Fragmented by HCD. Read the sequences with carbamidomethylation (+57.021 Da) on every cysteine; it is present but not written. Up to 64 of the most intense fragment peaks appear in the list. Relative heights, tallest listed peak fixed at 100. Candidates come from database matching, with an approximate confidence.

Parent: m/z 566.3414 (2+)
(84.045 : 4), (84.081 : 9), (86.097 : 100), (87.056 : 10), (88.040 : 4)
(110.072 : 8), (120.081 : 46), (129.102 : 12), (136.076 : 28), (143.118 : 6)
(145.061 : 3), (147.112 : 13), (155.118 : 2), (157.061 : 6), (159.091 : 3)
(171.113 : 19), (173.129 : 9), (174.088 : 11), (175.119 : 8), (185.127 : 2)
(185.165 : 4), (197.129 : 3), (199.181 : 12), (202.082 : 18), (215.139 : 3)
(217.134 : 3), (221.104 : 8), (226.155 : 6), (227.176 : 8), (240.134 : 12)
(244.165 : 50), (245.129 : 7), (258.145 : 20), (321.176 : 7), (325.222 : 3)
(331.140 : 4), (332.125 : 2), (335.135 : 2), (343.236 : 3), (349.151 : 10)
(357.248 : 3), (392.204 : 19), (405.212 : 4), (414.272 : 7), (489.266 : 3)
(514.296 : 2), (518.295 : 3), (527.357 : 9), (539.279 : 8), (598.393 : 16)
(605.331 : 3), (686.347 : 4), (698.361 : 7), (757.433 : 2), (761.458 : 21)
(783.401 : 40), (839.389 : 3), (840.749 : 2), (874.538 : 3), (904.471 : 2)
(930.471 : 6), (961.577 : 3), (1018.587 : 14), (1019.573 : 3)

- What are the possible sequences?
  - LGSLYALGIPK - 99%

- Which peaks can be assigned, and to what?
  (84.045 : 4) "unassigned", (84.081 : 9) "imm(K-17)", (86.097 : 100) "imm(L/I)", (87.056 : 10) "unassigned", (88.040 : 4) "unassigned"
(110.072 : 8) "unassigned", (120.081 : 46) "unassigned", (129.102 : 12) "y1-18", (136.076 : 28) "imm(Y)", (143.118 : 6) "a2"
(145.061 : 3) "internal-GS", (147.112 : 13) "y1", (155.118 : 2) "unassigned", (157.061 : 6) "unassigned", (159.091 : 3) "unassigned"
(171.113 : 19) "b2", (173.129 : 9) "unassigned", (174.088 : 11) "unassigned", (175.119 : 8) "unassigned", (185.127 : 2) "internal-AL"
(185.165 : 4) "unassigned", (197.129 : 3) "unassigned", (199.181 : 12) "unassigned", (202.082 : 18) "unassigned", (215.139 : 3) "unassigned"
(217.134 : 3) "unassigned", (221.104 : 8) "unassigned", (226.155 : 6) "y2-18", (227.176 : 8) "unassigned", (240.134 : 12) "b3-18"
(244.165 : 50) "y2", (245.129 : 7) "unassigned", (258.145 : 20) "b3", (321.176 : 7) "unassigned", (325.222 : 3) "unassigned"
(331.140 : 4) "unassigned", (332.125 : 2) "unassigned", (335.135 : 2) "unassigned", (343.236 : 3) "unassigned", (349.151 : 10) "unassigned"
(357.248 : 3) "y3", (392.204 : 19) "unassigned", (405.212 : 4) "internal-YALG", (414.272 : 7) "y4", (489.266 : 3) "unassigned"
(514.296 : 2) "unassigned", (518.295 : 3) "unassigned", (527.357 : 9) "y5", (539.279 : 8) "unassigned", (598.393 : 16) "y6"
(605.331 : 3) "b6", (686.347 : 4) "unassigned", (698.361 : 7) "unassigned", (757.433 : 2) "b8-18", (761.458 : 21) "y7"
(783.401 : 40) "unassigned", (839.389 : 3) "unassigned", (840.749 : 2) "unassigned", (874.538 : 3) "y8", (904.471 : 2) "unassigned"
(930.471 : 6) "unassigned", (961.577 : 3) "y9", (1018.587 : 14) "y10", (1019.573 : 3) "unassigned"

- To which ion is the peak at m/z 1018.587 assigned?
  The ion y10 accounts for m/z 1018.587: the last 10 residues (GSLYALGIPK), charge 1+.

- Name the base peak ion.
  m/z 86.097: imm(L/I), the immonium ion of leucine or isoleucine.

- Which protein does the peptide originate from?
  FAST kinase domain-containing protein 4 (TBRG4, Q969Z0), residues 150 to 160.